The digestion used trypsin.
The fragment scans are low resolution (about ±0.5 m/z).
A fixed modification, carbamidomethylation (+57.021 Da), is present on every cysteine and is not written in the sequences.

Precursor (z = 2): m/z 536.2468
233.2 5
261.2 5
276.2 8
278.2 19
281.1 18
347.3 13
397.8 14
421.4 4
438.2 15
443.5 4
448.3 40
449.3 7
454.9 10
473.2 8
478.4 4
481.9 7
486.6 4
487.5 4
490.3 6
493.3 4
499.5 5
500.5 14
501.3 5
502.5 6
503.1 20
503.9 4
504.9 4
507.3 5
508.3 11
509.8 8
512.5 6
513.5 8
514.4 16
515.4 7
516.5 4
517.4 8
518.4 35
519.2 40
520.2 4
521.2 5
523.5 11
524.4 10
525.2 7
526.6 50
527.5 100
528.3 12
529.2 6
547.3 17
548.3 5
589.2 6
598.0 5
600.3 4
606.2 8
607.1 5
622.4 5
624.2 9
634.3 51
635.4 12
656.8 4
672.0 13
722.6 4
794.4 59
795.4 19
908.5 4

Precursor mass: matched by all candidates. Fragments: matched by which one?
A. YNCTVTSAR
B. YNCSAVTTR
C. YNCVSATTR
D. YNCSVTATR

D, which is YNCSVTATR. Count of matched b and y ions: 7 for A, 10 for B, 10 for C and 13 for D.

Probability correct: 0.99
Assignments:
mz,ion
276.2,y2
347.3,y3
448.3,y4
547.3,y5
634.3,y6
794.4,y7
397.8,y7^2
908.5,y8
454.9,y8^2
278.2,b2
438.2,b3
525.2,b4
624.2,b5
261.2,b2-17
606.2,b5-18
527.5,p-18^2
449.3,y4 iso1
548.3,y5 iso1
635.4,y6 iso1
795.4,y7 iso1